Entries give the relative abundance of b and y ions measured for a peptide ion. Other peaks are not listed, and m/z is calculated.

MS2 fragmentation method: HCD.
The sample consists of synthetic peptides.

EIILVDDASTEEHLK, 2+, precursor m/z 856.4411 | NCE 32
1) 147.113; 19 [y1]
2) 243.134; 100 [b2]
3) 356.218; 76 [b3]
4) 397.256; 16 [y3]
5) 469.302; 22 [b4]
6) 526.298; 11 [y4]
7) 655.341; 13 [y5]
8) 756.389; 14 [y6]
9) 843.421; 21 [y7]
10) 914.458; 18 [y8]
11) 1029.485; 18 [y9]
12) 1144.512; 82 [y10]
13) 1243.580; 84 [y11]
14) 1356.664; 41 [y12]
15) 1469.748; 9 [y13]

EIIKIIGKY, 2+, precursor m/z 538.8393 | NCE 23
1) 182.081; 73 [y1]
2) 243.134; 87 [b2]
3) 299.202; 12 [b5(2+)]
4) 310.176; 17 [y2]
5) 356.218; 16 [b3]
6) 361.234; 7 [y6(2+)]
7) 367.198; 60 [y3]
8) 417.776; 48 [y7(2+)]
9) 448.302; 47 [b8(2+)]
10) 474.318; 20 [y8(2+)]
11) 480.282; 37 [y4]
12) 484.313; 9 [b4]
13) 593.366; 43 [y5]
14) 597.397; 37 [b5]
15) 710.481; 49 [b6]
16) 721.461; 58 [y6]
17) 767.503; 23 [b7]
18) 834.545; 100 [y7]
19) 895.598; 41 [b8]

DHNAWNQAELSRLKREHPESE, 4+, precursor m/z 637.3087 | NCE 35
1) 148.060; 33 [y1]
2) 184.072; 1 [b3(2+)]
3) 235.092; 31 [y2]
4) 253.093; 100 [b2]
5) 312.630; 10 [b5(2+)]
6) 364.135; 1 [y3]
7) 367.136; 30 [b3]
8) 369.651; 10 [b6(2+)]
9) 433.681; 6 [b7(2+)]
10) 438.173; 47 [b4]
11) 461.188; 22 [y4]
12) 469.199; 1 [b8(2+)]
13) 560.960; 2 [y14(3+)]
14) 598.247; 2 [y5]
15) 624.253; 12 [b5]
16) 684.355; 7 [y11(2+)]
17) 696.016; 9 [b17(3+)]
18) 703.687; 2 [y17(3+)]
19) 727.366; 2 [y18(3+)]
20) 738.295; 10 [b6]
21) 740.897; 16 [y12(2+)]
22) 765.381; 4 [y19(3+)]
23) 771.381; 4 [b19(3+)]
24) 805.418; 32 [y13(2+)]
25) 832.419; 7 [b14(2+)]
26) 840.937; 42 [y14(2+)]
27) 866.354; 2 [b7]
28) 904.966; 13 [y15(2+)]
29) 961.988; 14 [y16(2+)]
30) 1055.027; 4 [y17(2+)]

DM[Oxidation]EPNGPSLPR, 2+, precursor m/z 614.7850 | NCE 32
1) 175.119; 11 [y1]
2) 263.070; 100 [b2]
3) 272.172; 51 [y2]
4) 285.174; 5 [y5(2+)]
5) 313.685; 1 [y6(2+)]
6) 385.256; 9 [y3]
7) 392.112; 41 [b3]
8) 419.233; 12 [y8(2+)]
9) 472.288; 3 [y4]
10) 483.754; 1 [y9(2+)]
11) 489.165; 1 [b4]
12) 569.341; 31 [y5]
13) 603.208; 1 [b5]
14) 626.362; 67 [y6]
15) 660.229; 1 [b6]
16) 740.405; 7 [y7]
17) 837.458; 63 [y8]
18) 966.500; 12 [y9]

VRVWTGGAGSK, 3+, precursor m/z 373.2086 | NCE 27
1) 147.113; 28 [y1]
2) 181.605; 7 [y4(2+)]
3) 210.116; 4 [y5(2+)]
4) 234.145; 16 [y2]
5) 238.627; 4 [y6(2+)]
6) 256.177; 15 [b2]
7) 271.166; 8 [b4(2+)]
8) 289.151; 5 [y7(2+)]
9) 291.166; 37 [y3]
10) 321.690; 4 [b5(2+)]
11) 355.245; 15 [b3]
12) 362.203; 18 [y4]
13) 419.225; 36 [y5]
14) 476.246; 100 [y6]
15) 509.775; 7 [y10(2+)]
16) 541.325; 35 [b4]
17) 577.294; 22 [y7]
18) 642.372; 7 [b5]
19) 699.394; 6 [b6]
20) 756.415; 8 [b7]

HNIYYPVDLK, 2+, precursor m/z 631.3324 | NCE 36
1) 147.113; 48 [y1]
2) 252.109; 100 [b2]
3) 260.197; 61 [y2]
4) 365.193; 41 [b3]
5) 375.224; 32 [y3]
6) 394.690; 2 [b6(2+)]
7) 474.292; 4 [y4]
8) 528.257; 39 [b4]
9) 571.345; 80 [y5]
10) 691.320; 56 [b5]
11) 734.408; 23 [y6]
12) 788.373; 2 [b6]
13) 887.441; 1 [b7]
14) 897.472; 12 [y7]
15) 1002.468; 11 [b8]
16) 1010.556; 8 [y8]
17) 1124.599; 7 [y9]

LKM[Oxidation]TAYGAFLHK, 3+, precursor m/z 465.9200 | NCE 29
1) 147.113; 34 [y1]
2) 195.114; 5 [b3(2+)]
3) 242.186; 12 [b2]
4) 272.666; 22 [y4(2+)]
5) 281.157; 8 [b5(2+)]
6) 284.172; 33 [y2]
7) 308.184; 16 [y5(2+)]
8) 336.695; 36 [y6(2+)]
9) 391.199; 8 [b7(2+)]
10) 397.256; 22 [y3]
11) 418.227; 33 [y7(2+)]
12) 490.269; 8 [b4]
13) 504.269; 12 [y9(2+)]
14) 544.324; 44 [y4]
15) 561.307; 39 [b5]
16) 577.787; 20 [y10(2+)]
17) 615.361; 25 [y5]
18) 625.324; 8 [b11(2+)]
19) 641.834; 32 [y11(2+)]
20) 672.383; 100 [y6]
21) 724.370; 8 [b6]
22) 781.391; 9 [b7]
23) 835.446; 35 [y7]
24) 852.428; 6 [b8]